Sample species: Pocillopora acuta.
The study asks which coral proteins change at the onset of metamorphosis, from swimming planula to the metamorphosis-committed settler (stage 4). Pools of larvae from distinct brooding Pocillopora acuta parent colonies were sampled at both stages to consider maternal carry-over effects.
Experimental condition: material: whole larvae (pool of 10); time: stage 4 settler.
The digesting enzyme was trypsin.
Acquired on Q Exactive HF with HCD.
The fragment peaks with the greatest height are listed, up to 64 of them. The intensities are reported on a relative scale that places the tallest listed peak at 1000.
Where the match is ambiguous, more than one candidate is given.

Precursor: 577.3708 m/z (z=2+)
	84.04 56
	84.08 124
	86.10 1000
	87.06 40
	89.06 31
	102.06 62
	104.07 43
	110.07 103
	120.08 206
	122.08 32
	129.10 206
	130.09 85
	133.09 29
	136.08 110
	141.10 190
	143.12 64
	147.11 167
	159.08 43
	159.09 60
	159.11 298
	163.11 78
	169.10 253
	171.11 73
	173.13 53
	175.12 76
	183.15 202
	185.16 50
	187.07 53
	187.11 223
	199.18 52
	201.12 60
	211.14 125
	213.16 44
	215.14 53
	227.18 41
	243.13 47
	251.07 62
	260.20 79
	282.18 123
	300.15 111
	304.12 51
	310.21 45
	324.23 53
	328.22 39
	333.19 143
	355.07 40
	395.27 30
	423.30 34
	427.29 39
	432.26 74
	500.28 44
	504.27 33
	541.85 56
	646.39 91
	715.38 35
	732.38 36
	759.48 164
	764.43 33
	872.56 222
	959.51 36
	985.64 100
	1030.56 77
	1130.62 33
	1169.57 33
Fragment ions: 84.08 = Imm-K-NH3, 86.10 = Imm-L/I, 129.10 = y1-H2O, 130.09 = y1-NH3, 141.10 = a2, 147.11 = y1, 159.09 = Imm-W, 169.10 = b2, 183.15 = int(PI-CO), 185.16 = int(IV-CO), 199.18 = int(II-CO), 211.14 = int(PI), 213.16 = int(IV), 215.14 = int(LT), 227.18 = int(II), 282.18 = b3, 310.21 = int(ILT-H2O), 324.23 = int(PII), 328.22 = int(ILT), 333.19 = y2, 395.27 = b4, 432.26 = y3, 500.28 = int(TIVW), 541.85 = y9++, 646.39 = y5, 759.48 = y6, 872.56 = y7, 985.64 = y8
Possible sequences:
- APIILTIVWK - very high
PTMs: none
Formula: C58H96N12O12
Calculated monoisotopic mass: 1152.7271 Da
Mass error: -0.0 ppm
Matched intensity: 60%
Backbone bonds with an ion: 8 of 9
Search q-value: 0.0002
Precursor neutral mass: 1152.727 Da
Stretches of unproven order: T6-I7